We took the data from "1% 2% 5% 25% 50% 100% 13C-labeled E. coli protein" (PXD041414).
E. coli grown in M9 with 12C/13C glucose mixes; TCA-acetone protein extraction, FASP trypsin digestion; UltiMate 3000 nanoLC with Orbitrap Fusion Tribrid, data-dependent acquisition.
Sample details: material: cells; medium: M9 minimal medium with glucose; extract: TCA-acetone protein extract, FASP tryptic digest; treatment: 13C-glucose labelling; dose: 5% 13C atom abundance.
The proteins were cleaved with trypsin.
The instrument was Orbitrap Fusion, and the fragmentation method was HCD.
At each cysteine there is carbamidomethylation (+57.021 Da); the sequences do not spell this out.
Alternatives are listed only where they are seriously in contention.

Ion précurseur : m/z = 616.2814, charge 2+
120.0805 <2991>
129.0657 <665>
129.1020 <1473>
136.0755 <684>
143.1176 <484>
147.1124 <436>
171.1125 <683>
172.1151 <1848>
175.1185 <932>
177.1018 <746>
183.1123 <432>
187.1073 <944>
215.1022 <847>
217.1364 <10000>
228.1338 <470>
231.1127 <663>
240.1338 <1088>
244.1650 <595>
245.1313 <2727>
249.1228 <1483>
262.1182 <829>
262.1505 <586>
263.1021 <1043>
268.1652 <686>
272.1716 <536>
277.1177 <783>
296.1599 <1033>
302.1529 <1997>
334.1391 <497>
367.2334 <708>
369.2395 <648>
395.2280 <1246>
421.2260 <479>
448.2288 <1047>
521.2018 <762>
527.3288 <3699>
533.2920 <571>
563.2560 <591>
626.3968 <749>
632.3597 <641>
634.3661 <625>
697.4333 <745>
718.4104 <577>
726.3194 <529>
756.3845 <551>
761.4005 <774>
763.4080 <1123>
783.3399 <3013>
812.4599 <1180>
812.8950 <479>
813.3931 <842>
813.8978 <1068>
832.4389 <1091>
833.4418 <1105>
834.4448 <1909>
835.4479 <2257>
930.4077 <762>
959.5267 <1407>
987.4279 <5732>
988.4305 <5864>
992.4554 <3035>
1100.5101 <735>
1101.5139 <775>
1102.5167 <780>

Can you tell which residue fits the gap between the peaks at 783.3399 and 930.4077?
Difference 147.0678, in line with phenylalanine (F) (residue mass 147.0684).

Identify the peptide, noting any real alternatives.
1. MLGFGYDWSR (confidence 0.99)

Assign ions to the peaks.
immonium F (120.0805), immonium Y (136.0755), y1 (175.1185), a2 (217.1364), b2 (245.1313), GFG internal (262.1182), y2 (262.1505), b3 (302.1529), y3 (448.2288), y4 (563.2560), y5 (726.3194), y6 (783.3399), y7 (930.4077), y8 (987.4279), y8 iso1 (988.4305), y9 (1100.5101), y9 iso1 (1101.5139), y9 iso2 (1102.5167)

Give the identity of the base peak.
m/z 217.1364 is assigned as a2, that is, the first 2 residues (ML), charge 1+, minus CO.

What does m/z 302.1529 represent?
Ion b3 is the peak at m/z 302.1529: the first 3 residues (MLG), charge 1+.

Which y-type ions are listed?
y1, y2, y3, y4, y5, y6, y7, y8 and y9.